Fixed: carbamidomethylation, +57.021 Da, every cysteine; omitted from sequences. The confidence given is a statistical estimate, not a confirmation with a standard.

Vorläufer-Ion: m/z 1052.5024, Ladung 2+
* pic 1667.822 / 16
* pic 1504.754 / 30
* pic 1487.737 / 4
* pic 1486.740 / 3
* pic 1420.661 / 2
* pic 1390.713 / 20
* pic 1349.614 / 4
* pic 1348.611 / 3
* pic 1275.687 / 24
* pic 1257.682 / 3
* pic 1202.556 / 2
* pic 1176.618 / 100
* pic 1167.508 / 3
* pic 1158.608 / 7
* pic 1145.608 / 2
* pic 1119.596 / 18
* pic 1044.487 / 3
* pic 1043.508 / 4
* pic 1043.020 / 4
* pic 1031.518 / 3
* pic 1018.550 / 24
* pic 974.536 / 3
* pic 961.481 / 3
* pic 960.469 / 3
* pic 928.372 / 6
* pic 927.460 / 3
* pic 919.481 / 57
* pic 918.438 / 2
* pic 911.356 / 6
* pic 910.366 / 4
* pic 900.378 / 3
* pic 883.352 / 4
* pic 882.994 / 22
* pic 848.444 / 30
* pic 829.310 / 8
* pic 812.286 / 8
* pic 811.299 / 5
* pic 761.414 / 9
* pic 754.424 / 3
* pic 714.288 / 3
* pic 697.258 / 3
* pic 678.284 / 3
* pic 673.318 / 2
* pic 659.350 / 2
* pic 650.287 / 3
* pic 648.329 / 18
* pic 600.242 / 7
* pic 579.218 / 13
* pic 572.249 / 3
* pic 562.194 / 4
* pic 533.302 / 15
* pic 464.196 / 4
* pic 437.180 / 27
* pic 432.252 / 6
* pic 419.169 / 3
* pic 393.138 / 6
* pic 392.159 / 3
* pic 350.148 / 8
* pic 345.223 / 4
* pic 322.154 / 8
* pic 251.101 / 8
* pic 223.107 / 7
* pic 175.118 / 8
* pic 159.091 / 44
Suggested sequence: SYWYNDVGTVASIDTSGIR
Assignment confidence: near certain, 99%
Modified residues: none | Chemical formula: C93H138N24O32 | Share of listed intensity explained: 86% | Bond coverage: 16 of 18 | Neutral mass: 2102.990 Da | Termini: one end was not made by the enzyme | Order taken from the database: S1-Y2, G17-I18
Identified fragments: 159.091 immonium W, 175.118 y(1), 223.107 a(2), 251.101 b(2), 322.154 internal-YW-CO, 345.223 y(3), 350.148 internal-YW, 393.138 internal-YND, 419.169 b(3)-H2O, 432.252 y(4), 437.180 b(3), 533.302 y(5), 572.249 a(4), 579.218 internal-WYND, 600.242 b(4), 648.329 y(6), 697.258 b(5)-NH3, 714.288 b(5), 761.414 y(7), 811.299 b(6)-H2O, 812.286 b(6)-NH3, 829.310 b(6), 848.444 y(8), 910.366 b(7)-H2O, 911.356 b(7)-NH3, 918.438 y(17)-H2O^2, 919.481 y(9), 927.460 y(17)^2, 928.372 b(7), 1018.550 y(10), 1119.596 y(11), 1158.608 y(12)-H2O, 1167.508 b(10)-H2O, 1176.618 y(12), 1257.682 y(13)-H2O, 1275.687 y(13), 1390.713 y(14), 1486.740 y(15)-H2O, 1487.737 y(15)-NH3, 1504.754 y(15), 1667.822 y(16)

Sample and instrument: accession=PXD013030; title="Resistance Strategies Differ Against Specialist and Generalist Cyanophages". Experimental condition: organism: Synechococcus; treatment: cyanophage infection. Enzymatic digestion was performed using trypsin. Peptides were fragmented with HCD and the spectra were recorded on Q Exactive.